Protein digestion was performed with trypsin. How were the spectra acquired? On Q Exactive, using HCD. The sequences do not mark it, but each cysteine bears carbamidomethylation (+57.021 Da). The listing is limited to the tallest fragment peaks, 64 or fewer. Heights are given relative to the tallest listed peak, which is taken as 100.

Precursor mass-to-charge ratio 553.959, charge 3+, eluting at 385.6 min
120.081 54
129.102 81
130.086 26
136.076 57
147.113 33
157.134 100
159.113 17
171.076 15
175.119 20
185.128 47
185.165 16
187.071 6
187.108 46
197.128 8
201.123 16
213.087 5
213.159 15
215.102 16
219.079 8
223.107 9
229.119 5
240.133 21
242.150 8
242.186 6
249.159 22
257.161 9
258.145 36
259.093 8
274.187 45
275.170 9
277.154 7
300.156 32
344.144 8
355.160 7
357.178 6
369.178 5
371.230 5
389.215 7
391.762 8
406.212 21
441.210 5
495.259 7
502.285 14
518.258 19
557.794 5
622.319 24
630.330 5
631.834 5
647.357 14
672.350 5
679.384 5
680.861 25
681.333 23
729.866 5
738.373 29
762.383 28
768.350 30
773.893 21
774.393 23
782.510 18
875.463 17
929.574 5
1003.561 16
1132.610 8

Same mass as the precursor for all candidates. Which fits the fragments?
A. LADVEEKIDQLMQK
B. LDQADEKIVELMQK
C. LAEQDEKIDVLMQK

A: LADVEEKIDQLMQK.

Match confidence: very strong
Annotated peaks: 129.102: y_1-H2O, 130.086: y_1-NH3, 147.113: y_1, 157.134: a_2, 185.128: b_2, 187.071: internal-AD, 187.108: internal-DV-CO, 201.123: internal-VE-CO, 215.102: internal-DV, 229.119: internal-VE, 242.150: internal-QL, 242.186: internal-KI, 257.161: y_2-H2O, 258.145: y_2-NH3, 259.093: internal-EE, 275.170: y_2, 300.156: b_3, 344.144: internal-DVE, 357.178: internal-IDQ, 371.230: internal-EKI, 406.212: y_3, 502.285: y_8^2, 557.794: y_9-H2O^2, 622.319: y_10-H2O^2, 630.330: y_5-NH3, 647.357: y_5, 672.350: y_11-NH3^2, 680.861: y_11^2, 729.866: y_12-NH3^2, 738.373: y_12^2, 762.383: y_6, 773.893: y_13^2, 774.393: y_13^2 13C, 875.463: y_7, 1003.561: y_8, 1132.610: y_9